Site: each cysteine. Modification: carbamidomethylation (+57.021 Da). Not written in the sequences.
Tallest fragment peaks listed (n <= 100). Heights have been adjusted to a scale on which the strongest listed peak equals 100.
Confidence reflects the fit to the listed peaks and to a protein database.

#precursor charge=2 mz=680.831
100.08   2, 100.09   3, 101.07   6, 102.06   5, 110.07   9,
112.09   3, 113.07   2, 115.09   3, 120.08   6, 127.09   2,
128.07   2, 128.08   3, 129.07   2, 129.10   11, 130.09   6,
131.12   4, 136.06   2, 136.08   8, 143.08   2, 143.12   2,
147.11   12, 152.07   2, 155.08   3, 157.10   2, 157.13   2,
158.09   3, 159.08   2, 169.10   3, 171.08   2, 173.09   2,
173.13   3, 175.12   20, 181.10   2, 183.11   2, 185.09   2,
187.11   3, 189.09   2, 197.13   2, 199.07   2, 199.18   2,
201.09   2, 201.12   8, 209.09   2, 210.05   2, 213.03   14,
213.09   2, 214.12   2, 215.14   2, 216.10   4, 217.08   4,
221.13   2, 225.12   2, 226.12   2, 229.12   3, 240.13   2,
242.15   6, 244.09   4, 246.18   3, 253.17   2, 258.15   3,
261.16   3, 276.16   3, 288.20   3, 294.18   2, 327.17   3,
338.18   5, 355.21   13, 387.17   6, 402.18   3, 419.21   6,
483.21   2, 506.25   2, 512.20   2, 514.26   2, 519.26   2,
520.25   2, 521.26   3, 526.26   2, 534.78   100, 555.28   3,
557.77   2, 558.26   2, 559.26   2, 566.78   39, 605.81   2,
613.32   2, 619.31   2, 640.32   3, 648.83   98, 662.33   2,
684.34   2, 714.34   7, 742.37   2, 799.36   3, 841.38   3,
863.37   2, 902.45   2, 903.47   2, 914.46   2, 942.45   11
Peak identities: imm(E) (102.06), imm(R-17) (112.09), y1-17 (158.09), y1 (175.12), a2 (201.12), b2 (229.12), y3-64 (355.21), y3-17 (402.18), y3 (419.21), b9^2+ (520.25), y9-64^2+ (534.78), y5-64 (555.28), y9-18^2+ (557.77), y9-17^2+ (558.26), y9^2+ (566.78), p-64^2+ (648.83), y6-64 (684.34), b6 (742.37), y7-64 (799.36), y7 (863.37), a8 (914.46), b8 (942.45)
Proposed sequence: LDLRDEAEPM(+15.99)R, near certain, 98%
Modified residues: oxidation on M10
Cleavages seen: 6 of 10
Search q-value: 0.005
From protein: Rac-like GTPase (mig-2, G5EBV3)
Protein positions: 121-131
Species: Caenorhabditis elegans
Order taken from the database: L1-D2, L3-R4, D5-E6, A7-E8

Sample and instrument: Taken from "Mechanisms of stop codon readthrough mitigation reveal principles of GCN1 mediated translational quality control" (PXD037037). The study covers Caenorhabditis elegans and Homo sapiens. Enzyme used for proteolysis: trypsin. The measurements used Q Exactive HF as the mass spectrometer and HCD for fragmentation.